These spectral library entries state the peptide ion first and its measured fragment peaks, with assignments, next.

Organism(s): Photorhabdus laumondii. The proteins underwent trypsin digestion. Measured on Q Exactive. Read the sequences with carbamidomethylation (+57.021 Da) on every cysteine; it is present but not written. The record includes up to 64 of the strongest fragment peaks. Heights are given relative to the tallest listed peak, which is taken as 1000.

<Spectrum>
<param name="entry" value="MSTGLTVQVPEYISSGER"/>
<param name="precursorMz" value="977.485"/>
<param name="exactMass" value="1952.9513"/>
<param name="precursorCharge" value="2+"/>
<mz_values>175.119 219.080 228.134 246.108 254.149 272.161 302.118 329.182 331.198 341.183 355.197 359.140 359.193 373.210 373.280 377.149 414.234 424.220 442.231 454.268 460.184 461.244 462.238 472.223 476.253 490.232 502.326 523.290 535.248 541.310 555.259 559.257 573.271 577.301 587.285 591.282 605.293 644.344 648.331 649.407 654.326 672.339 690.368 700.366 718.377 800.398 811.395 818.408 831.460 899.469 917.478 940.439 1019.478 1020.461 1037.490 1136.559 1246.610 1247.598 1264.619 1363.687 1447.726 1464.735 1577.818 1634.848</mz_values>
<intensity_values>34 21 22 17 20 41 24 48 25 33 30 33 43 16 34 36 18 25 31 25 16 18 65 29 22 45 23 31 75 30 30 20 72 23 30 40 100 17 34 19 33 67 52 25 92 44 53 36 22 34 38 20 17 24 1000 277 29 80 385 204 18 249 21 19</intensity_values>
<ann>"y1" "b2" "internal VQ" "internal STG" "internal TGL-18" "internal TGL" "b3-18" "internal TVQ" "" "" "" "b4-18" "internal STGL" "internal TGLT" "" "b4" "" "" "" "" "" "" "a5" "b5-18" "" "b5" "" "" "y5" "" "" "" "b6-18" "" "" "b6" "" "" "y6" "" "" "b7-18" "" "" "" "b8-18" "y7" "b8" "" "b9-18" "b9" "y8" "y9-18" "y9-17" "y9" "y10" "y11-18" "y11-17" "y11" "y12" "" "y13" "y14" "y15"</ann>
</Spectrum>
Confidence: 99%

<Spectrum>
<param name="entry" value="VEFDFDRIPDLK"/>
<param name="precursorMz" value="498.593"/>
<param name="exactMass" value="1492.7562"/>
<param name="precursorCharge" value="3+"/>
<mz_values>110.072 120.081 129.103 130.087 147.113 156.102 175.119 183.113 201.124 213.087 217.097 219.149 229.119 230.129 231.113 235.108 242.186 243.170 245.166 248.139 249.124 258.124 259.108 260.197 263.103 326.172 329.193 374.134 375.224 406.176 472.277 476.262 482.274 490.261 502.284 559.796 575.330 633.330 681.297 688.846 697.852 722.400 741.465 744.367 766.390 792.329 794.385 810.341 856.495 857.464 859.396 905.411 923.429 934.477 1003.560 1004.545 1006.464 1117.497 1118.574 1119.556 1135.507 1137.526 1248.600 1249.580</mz_values>
<intensity_values>25 448 368 230 528 24 26 58 799 107 22 23 367 65 89 61 104 28 26 42 105 46 40 1000 75 34 65 24 23 37 150 168 72 237 124 96 83 410 72 113 244 156 40 191 30 27 60 47 39 37 151 22 44 22 74 28 595 106 103 118 298 57 45 26</intensity_values>
<ann>"" "imm(F)" "y1-18" "y1-17" "y1" "" "" "" "a2" "internal PD" "" "" "b2" "" "" "internal FD-28" "y2-18" "y2-17" "" "" "" "" "" "y2" "internal FD" "internal IPD" "" "" "y3" "" "y4" "" "internal DRIP" "" "y8^2+" "y9^2+" "" "y10^2+" "" "y11-18^2+" "y11^2+" "" "y6" "" "" "" "" "" "y7" "" "" "" "" "" "y8" "" "" "" "" "b9" "" "" "" ""</ann>
</Spectrum>
Confidence: 99%

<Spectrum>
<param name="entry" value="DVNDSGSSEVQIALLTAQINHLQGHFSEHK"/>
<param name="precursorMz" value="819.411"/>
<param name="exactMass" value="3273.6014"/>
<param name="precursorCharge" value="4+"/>
<mz_values>228.134 230.077 284.172 317.109 329.145 412.145 430.156 444.170 500.246 531.202 604.315 616.275 647.314 651.794 667.325 675.280 677.235 723.866 724.368 756.412 779.386 787.896 788.393 823.413 841.395 864.932 865.430 873.326 873.938 891.332 904.366 907.490 908.495 921.476 921.972 930.481 969.457 978.011 978.518 987.022 990.404 1013.540 1014.033 1015.014 1022.542 1070.073 1070.578 1079.084 1082.548 1101.432 1118.459 1134.108 1134.602 1143.112 1192.649 1206.620 1207.623 1219.597 1257.179 1300.695 1302.586 1333.639 1416.721 1446.719</mz_values>
<intensity_values>113 295 181 105 152 53 120 135 99 99 108 68 102 64 79 61 56 78 79 52 111 117 147 372 170 82 139 93 877 96 97 56 77 92 121 616 109 70 157 564 64 102 158 57 1000 75 114 474 89 90 134 65 238 422 212 114 380 102 70 98 71 147 63 58</intensity_values>
<ann>"internal VQ" "internal ND" "y2" "internal NDS" "b3" "" "" "b4" "y4" "b5" "" "" "y5" "" "y11^2+" "" "" "y12^2+" "y12^2+ isotope" "" "y13-17^2+" "y13^2+" "y13^2+ isotope" "y14^2+" "y7" "y15-18^2+" "y15-17^2+" "b9-18" "y15^2+" "b9" "" "" "" "y16-18^2+" "y16-17^2+" "y16^2+" "y8" "y17-18^2+" "y17-17^2+" "y17^2+" "b10" "y18-18^2+" "y18-17^2+" "" "y18^2+" "y19-18^2+" "y19-17^2+" "y19^2+" "y9" "b11-17" "b11" "y20-18^2+" "y20-17^2+" "y20^2+" "y21^2+" "" "" "y10" "y22^2+" "y23^2+" "b13" "y11" "" "y12"</ann>
</Spectrum>
Confidence: 99%

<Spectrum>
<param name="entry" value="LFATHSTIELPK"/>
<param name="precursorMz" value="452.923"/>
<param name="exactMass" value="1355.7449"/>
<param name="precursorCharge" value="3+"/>
<mz_values>101.108 102.056 110.072 116.071 120.081 129.102 130.087 145.097 147.113 159.113 173.093 191.118 211.120 219.113 225.098 226.155 233.165 239.114 244.166 248.114 261.160 266.125 274.130 292.140 310.152 344.183 357.250 397.183 429.225 431.214 457.218 462.762 480.219 486.292 504.279 509.272 513.286 530.795 539.798 548.804 568.274 593.303 599.377 613.332 622.338 627.290 645.305 663.347 669.320 681.357 700.426 722.349 740.361 758.382 782.403 787.456 835.430 853.444 869.416 887.428 924.515 982.498 1000.509 1025.555</mz_values>
<intensity_values>38 28 288 25 917 135 34 42 134 31 45 63 36 106 34 209 653 88 1000 27 121 29 36 51 84 26 154 48 35 62 45 523 32 46 86 49 213 25 117 402 61 32 41 122 453 30 29 28 28 75 126 38 158 37 33 316 35 86 45 159 128 42 128 41</intensity_values>
<ann>"imm(K)" "imm(E)" "imm(H)" "" "imm(F)" "y1-18" "y1-17" "internal AT-28" "y1" "" "internal AT" "internal FA-28" "internal TH-28" "internal FA" "internal HS" "y2-18" "a2" "internal TH" "y2" "" "b2" "" "" "internal ATH-18" "internal ATH" "internal TIE" "y3" "internal ATHS" "" "internal STIE" "internal FATH" "y8^2+" "" "y4" "y9-18^2+" "" "y9^2+" "" "y10-18^2+" "y10^2+" "" "" "y5" "y11-18^2+" "y11^2+" "" "" "" "" "" "y6" "" "" "b7" "" "y7" "" "" "" "" "y8" "b9-18" "b9" "y9"</ann>
</Spectrum>
Confidence: 99%

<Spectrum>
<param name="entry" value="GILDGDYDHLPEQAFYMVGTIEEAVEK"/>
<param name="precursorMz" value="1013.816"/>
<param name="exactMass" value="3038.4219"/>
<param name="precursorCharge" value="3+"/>
<mz_values>226.119 229.118 258.145 267.116 276.156 284.197 295.111 304.165 311.139 355.161 375.224 399.224 401.164 446.261 542.271 575.305 601.283 613.338 630.366 682.344 700.353 701.270 704.346 706.313 754.345 762.852 816.312 817.440 822.387 836.387 847.922 848.430 917.921 918.476 929.392 957.489 975.500 986.415 1001.463 1056.574 1074.568 1099.506 1101.518 1126.476 1187.603 1205.609 1241.508 1325.602 1354.589 1356.640 1368.673 1378.630 1403.724 1435.664 1453.672 1501.665 1515.744 1518.738 1524.698 1619.798 1671.772 1834.866 1835.833 1940.943</mz_values>
<intensity_values>74 50 64 52 86 82 70 74 62 61 89 60 64 140 47 107 60 48 45 49 73 47 225 50 47 139 114 120 68 82 46 67 59 226 66 91 1000 66 53 60 518 141 100 51 55 361 65 55 58 51 278 60 214 57 52 49 100 70 93 143 106 62 46 114</intensity_values>
<ann>"" "internal LD" "y2-18" "internal YM-28" "y2" "b3" "internal YM" "" "internal FY" "internal PEQ" "y3" "b4" "internal LDGD" "y4" "" "y5" "" "" "" "" "" "" "y6" "" "b14-17^2+" "b14^2+" "" "" "" "b15^2+" "" "" "b16^2+" "y8" "" "y9-18" "y9" "b9" "" "" "y10" "b10" "" "" "y11-18" "y11" "" "b12" "" "" "y12" "y24^2+" "" "" "b13" "" "y13" "" "b14" "" "b15" "" "" "y17"</ann>
</Spectrum>
Confidence: 99%

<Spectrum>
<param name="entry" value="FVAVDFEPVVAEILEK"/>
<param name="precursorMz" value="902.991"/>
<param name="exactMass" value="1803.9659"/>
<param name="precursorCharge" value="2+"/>
<mz_values>129.103 143.118 147.113 171.113 173.129 197.129 201.124 217.081 219.149 235.108 247.144 258.145 263.103 276.156 277.118 286.140 287.099 296.197 300.155 318.182 367.235 388.146 389.243 390.252 392.146 413.242 417.250 433.208 496.277 502.325 518.284 532.277 533.287 562.251 568.252 609.363 631.369 667.327 681.339 688.391 702.405 725.873 752.377 758.362 801.473 851.447 930.516 964.529 966.520 997.595 998.597 1059.557 1065.570 1126.642 1127.640 1146.589 1259.677 1273.711 1274.708 1351.676 1388.737 1389.737 1488.804 1559.844</mz_values>
<intensity_values>68 189 128 177 93 106 74 81 899 83 1000 95 89 128 72 223 110 93 86 927 72 94 261 89 90 73 74 91 166 111 145 78 75 71 141 137 151 83 214 354 158 183 327 87 275 600 134 259 85 557 819 139 79 114 244 498 401 82 246 77 170 566 188 220</intensity_values>
<ann>"y1-18" "" "y1" "" "" "" "" "" "a2" "" "b2" "y2-18" "" "y2" "" "internal AVD" "" "internal PVV" "internal VAE" "b3" "internal PVVA" "" "y3" "y3 isotope" "internal DFE" "internal VAEI" "b4" "internal AVDF" "internal PVVAE" "y4" "" "b5" "" "" "" "internal PVVAEI" "y5" "" "" "" "y6" "" "" "" "y7" "" "" "" "" "y9" "" "" "" "y10" "" "" "" "y11" "" "" "y12" "" "" ""</ann>
</Spectrum>
Confidence: 99%